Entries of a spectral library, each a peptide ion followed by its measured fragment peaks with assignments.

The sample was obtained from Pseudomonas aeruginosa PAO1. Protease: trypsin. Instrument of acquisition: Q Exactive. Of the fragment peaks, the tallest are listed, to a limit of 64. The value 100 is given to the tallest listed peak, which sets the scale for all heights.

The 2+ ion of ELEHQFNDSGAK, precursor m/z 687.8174
170.947 10
175.119 10
197.129 12
215.139 61 a2
218.150 17 y2
225.122 17 b2-H2O
243.135 24 b2
249.098 19
266.125 19 internal HQ
275.171 20 y3
362.205 100 y4
463.232 17
477.233 17 y5
491.227 19 b4-H2O
502.233 95 y9^2
591.279 19 y6
623.296 18 y11^2
637.295 20 b5
678.815 70 p-H2O^2
738.336 85 y7
849.378 20 y8-NH3
850.378 23
866.405 40 y8
1003.466 40 y9
Confidence in the match: secure, 99%

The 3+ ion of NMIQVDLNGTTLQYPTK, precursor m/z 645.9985
153.066 19
170.092 73
171.112 9 internal PT-CO
175.119 21
183.112 5
185.165 5
187.144 10 internal TL-CO
197.128 84 internal TL-H2O
197.144 5
199.107 5 internal PT
200.138 9 internal QV-CO
201.123 22 internal DL-CO
207.112 6
214.120 5
215.138 8 internal TL
217.133 32
218.095 82 a2
225.122 34
227.066 6
228.134 10 internal QV
229.063 9 b2-NH3
229.116 8 internal DL
242.149 55 internal IQ
245.128 10
246.090 79 b2
248.160 8 y2
258.145 22
276.155 11
288.200 7
325.148 8
326.135 6
327.202 11 y3-H2O
330.088 6
341.218 6 internal IQV
342.145 7 b3-NH3
343.160 20 internal QVD
345.211 100 y3
359.173 47 b3
413.213 29
428.190 8
456.247 9 internal IQVD
467.224 7
508.274 45 y4
600.312 9
613.326 27
636.335 24 y5
675.251 9
684.364 27
701.327 10 b6
749.416 34 y6
773.408 12
847.430 22
850.465 39 y7
864.429 8
1009.537 10
1087.510 8
Confidence in the match: secure, 99%

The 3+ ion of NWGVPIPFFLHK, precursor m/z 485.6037
173.129 14
183.149 68
245.128 23 internal PF
266.162 16 y2-H2O
273.135 21 a2
284.101 18 b2-NH3
284.172 22 y2
301.129 33 b2
358.150 34 b3
392.194 21 internal PFF
457.219 24 b4
691.389 24 y5
788.446 100 y6
Confidence in the match: secure, 99%

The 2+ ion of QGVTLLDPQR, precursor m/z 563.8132
155.118 2
158.092 3 a2
168.077 13 b2-H2O
169.061 3 b2-NH3
169.097 2
175.118 14 y1
183.149 2
186.087 10 b2
187.144 3
201.123 3 internal VT
226.119 2 internal PQ
240.134 7
255.144 2
267.145 4 b3-H2O
268.128 7 b3-NH3
285.155 11 b3
286.153 2 y2-NH3
294.168 3
299.074 2
342.694 3
350.181 3
351.166 17
369.175 12 b4-NH3
370.998 7
383.203 4 y3-NH3
400.229 100 y3
490.283 3
515.256 14 y4
543.352 2
554.807 8 p-H2O^2
587.330 12
628.339 19 y5
684.382 3
709.386 7 b7-H2O
741.421 14 y6
742.437 3
842.470 26 y7
941.539 7 y8
998.568 3 y9
Confidence in the match: secure, 99%